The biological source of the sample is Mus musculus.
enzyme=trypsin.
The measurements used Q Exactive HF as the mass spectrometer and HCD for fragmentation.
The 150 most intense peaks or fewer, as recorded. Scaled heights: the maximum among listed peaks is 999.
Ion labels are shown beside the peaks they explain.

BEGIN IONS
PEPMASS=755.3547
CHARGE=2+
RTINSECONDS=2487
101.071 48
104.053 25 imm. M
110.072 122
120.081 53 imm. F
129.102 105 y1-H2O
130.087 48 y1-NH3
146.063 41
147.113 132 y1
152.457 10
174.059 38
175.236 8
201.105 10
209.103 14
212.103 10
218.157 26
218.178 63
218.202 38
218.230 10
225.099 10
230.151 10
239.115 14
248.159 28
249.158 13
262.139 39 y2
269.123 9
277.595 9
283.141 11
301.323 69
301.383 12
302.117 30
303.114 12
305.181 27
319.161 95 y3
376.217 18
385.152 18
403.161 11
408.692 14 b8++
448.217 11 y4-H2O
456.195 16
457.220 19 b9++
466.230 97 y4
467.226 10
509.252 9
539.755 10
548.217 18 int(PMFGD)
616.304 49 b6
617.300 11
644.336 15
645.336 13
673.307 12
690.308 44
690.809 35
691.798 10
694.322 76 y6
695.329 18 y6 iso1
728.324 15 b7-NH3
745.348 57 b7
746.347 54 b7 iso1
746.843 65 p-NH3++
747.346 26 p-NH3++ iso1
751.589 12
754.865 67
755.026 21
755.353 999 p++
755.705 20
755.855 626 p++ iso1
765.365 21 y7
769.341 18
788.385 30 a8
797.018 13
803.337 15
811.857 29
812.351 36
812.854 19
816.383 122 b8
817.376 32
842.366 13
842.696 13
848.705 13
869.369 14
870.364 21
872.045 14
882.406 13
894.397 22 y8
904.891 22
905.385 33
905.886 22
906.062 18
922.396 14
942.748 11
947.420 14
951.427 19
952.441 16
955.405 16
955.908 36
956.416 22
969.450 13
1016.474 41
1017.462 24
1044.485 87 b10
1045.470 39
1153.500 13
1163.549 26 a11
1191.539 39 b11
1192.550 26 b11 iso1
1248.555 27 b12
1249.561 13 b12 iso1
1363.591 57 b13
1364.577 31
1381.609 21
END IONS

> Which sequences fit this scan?
RVGTSDEAPMFGDK
Confidence: confident, 99%

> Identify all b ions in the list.
b6, b7, b8, b9, b10, b11, b12 and b13.

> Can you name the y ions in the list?
y1, y2, y3, y4, y6, y7 and y8.

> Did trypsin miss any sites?
The sequence shows 1: after R1.

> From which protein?
Peptidyl-prolyl cis-trans isomerase FKBP5 (Fkbp5, Q64378), residues 39 to 52.